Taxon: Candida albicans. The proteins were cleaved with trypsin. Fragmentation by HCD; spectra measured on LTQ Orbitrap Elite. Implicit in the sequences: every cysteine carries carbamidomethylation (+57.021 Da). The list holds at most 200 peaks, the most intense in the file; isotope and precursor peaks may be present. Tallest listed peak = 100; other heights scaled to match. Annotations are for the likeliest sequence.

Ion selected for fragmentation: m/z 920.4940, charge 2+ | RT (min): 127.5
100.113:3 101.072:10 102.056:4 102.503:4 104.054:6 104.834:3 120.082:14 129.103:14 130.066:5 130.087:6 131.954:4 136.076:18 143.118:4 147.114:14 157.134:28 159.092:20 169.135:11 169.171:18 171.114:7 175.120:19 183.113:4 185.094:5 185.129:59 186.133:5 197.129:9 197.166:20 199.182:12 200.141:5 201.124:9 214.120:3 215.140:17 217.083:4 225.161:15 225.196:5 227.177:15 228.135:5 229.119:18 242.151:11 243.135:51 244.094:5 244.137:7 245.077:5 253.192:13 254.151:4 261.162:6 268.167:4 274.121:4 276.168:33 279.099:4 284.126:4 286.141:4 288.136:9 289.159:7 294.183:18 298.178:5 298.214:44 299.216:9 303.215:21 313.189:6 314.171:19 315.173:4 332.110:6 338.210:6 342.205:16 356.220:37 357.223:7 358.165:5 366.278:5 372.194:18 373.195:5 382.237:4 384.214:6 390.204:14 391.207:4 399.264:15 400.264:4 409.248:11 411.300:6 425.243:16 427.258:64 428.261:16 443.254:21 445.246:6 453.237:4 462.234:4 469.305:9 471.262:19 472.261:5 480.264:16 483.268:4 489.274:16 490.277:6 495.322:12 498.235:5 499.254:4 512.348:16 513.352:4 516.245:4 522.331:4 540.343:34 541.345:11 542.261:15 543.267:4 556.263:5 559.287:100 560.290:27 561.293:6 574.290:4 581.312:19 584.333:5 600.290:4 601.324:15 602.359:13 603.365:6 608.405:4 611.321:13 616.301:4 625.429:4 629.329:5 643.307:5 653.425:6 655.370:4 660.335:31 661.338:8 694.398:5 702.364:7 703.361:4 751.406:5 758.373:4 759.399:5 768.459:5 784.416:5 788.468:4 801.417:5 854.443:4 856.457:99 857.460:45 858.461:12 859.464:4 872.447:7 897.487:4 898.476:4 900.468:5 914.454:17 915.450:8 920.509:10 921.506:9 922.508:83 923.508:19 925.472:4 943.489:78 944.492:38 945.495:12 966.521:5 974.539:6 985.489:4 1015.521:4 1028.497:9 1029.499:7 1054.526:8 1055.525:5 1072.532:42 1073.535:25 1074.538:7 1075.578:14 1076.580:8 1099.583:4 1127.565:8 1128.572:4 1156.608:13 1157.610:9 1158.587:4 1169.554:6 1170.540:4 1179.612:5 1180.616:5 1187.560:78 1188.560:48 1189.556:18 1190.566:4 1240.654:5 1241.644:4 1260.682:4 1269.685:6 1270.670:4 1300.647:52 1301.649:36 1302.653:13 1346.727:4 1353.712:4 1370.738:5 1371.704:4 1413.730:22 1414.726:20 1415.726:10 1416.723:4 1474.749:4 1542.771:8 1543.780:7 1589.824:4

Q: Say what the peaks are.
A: 175.12 y1 +R, 276.17 y2 +T, 462.23 y4 +GE, 559.29 y5 +P, 660.34 y6 +T, 759.40 y7 +V, 856.46 y8 +P, 943.49 y9 +S, 1072.53 y10 +E, 1187.56 y11 +D, 1300.65 y12 +L, 1413.73 y13 +L, 1542.77 y14 +E, 185.13 b2 +AL, 298.21 b3 +L, 427.26 b4 +E, 540.34 b5 +L, 653.43 b6 +L, 768.46 b7 +D, 542.26 y5-NH3, 643.31 y6-NH3, 925.47 y9-H2O, 1054.53 y10-H2O, 1169.55 y11-H2O, 1170.54 y11-NH3, 409.25 b4-H2O, 522.33 b5-H2O, 966.52 b9-H2O, 157.13 a2, 399.26 a4, 512.35 a5, 625.43 a6, 169.14 int(PV-CO), 183.11 int(VT-H2O), 185.09 int(SP), 197.13 int(PV), 199.18 int(LL-CO), 201.12 int(VT), 215.14 int(LE-CO), 217.08 int(ES), 227.18 int(LL), 229.12 int(LD), 243.14 int(LE), 245.08 int(DE), 284.13 int(PGE), 298.18 int(PVT), 332.11 int(DES), 338.21 int(LLE-H2O), 342.21 int(LLD), 356.22 int(LLE), 358.17 int(LDE), 469.31 int(LLEL), 102.06 immonium E, 186.13 b2 iso1, 244.14 int(LE) iso1, 299.22 b3 iso1, 357.22 int(LLE) iso1, 400.26 a4 iso1, 428.26 b4 iso1, 513.35 a5 iso1, 541.35 b5 iso1, 543.27 y5-NH3 iso1, 560.29 y5 iso1, 561.29 y5 iso2, 661.34 y6 iso1, 857.46 y8 iso1, 858.46 y8 iso2, 859.46 y8 iso3, 944.49 y9 iso1, 945.50 y9 iso2, 1055.53 y10-H2O iso1, 1073.54 y10 iso1, 1074.54 y10 iso2, 1188.56 y11 iso1, 1189.56 y11 iso2, 1190.57 y11 iso3, 1301.65 y12 iso1, 1302.65 y12 iso2, 1414.73 y13 iso1, 1415.73 y13 iso2, 1416.72 y13 iso3, 1543.78 y14 iso1

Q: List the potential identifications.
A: ALLELLDESPVTPGETR (near certain, 99%)

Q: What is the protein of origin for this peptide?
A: Lipid-binding protein (LSP1, Q59KV8), residues 222 to 238.

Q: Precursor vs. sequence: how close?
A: From the calculated m/z, 920.4886, an error of +5.9 ppm follows.